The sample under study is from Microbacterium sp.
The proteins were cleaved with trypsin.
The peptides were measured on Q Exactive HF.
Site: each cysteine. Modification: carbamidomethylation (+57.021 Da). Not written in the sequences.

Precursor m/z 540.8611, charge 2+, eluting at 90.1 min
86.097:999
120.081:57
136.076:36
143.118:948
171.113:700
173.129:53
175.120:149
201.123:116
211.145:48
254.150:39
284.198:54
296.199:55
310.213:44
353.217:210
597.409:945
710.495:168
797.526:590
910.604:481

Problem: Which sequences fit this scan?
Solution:
#1 AVLSLPLVLR [99%]

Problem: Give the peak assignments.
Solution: 175.120 = y1, 597.409 = y5, 710.495 = y6, 797.526 = y7, 910.604 = y8, 171.113 = b2, 284.198 = b3, 353.217 = b4-H2O, 143.118 = a2, 173.129 = internal LS-CO, 201.123 = internal LS, 211.145 = internal LP, 310.213 = internal PLV, 86.097 = imm. L/I